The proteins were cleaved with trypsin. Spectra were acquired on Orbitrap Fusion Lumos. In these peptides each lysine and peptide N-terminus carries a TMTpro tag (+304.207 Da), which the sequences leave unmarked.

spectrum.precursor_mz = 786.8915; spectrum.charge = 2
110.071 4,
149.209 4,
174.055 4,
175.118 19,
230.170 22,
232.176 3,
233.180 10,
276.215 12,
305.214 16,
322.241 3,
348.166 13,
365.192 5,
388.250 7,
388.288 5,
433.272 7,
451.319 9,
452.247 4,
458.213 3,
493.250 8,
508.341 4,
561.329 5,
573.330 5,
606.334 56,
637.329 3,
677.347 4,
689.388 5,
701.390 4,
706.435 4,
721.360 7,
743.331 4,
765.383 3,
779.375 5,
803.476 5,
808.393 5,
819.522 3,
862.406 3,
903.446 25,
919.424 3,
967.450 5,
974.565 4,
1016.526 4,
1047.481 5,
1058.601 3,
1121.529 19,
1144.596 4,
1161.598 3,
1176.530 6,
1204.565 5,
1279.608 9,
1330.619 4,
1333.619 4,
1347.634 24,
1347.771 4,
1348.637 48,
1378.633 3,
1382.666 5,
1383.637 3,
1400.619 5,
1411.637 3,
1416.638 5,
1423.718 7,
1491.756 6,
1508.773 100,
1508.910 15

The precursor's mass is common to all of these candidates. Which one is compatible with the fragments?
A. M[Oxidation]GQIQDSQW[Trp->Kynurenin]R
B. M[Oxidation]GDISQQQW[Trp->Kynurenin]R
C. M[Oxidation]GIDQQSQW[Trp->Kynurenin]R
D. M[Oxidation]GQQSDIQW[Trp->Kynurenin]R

Candidate D. For the b and y ions, the match counts are 6 for A, 5 for B, 5 for C and 11 for D.

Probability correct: 90%
Annotated peaks:
* 606.334 = y4
* 903.446 = b6-CH4SO
* 175.118 = y1
* 1121.529 = y9
* 305.214 = intact tag
* 348.166 = y2-NH3
* 493.250 = y3
* 721.360 = y5
* 967.450 = b6
* 365.192 = y2
* 1047.481 = y8-NH3
* 808.393 = y6
* 573.330 = b3-CH4SO
* 452.247 = b1
* 701.390 = b4-CH4SO
* 1016.526 = b7-CH4SO
* 637.329 = b3
* 919.424 = y7-NH3
* 765.383 = b4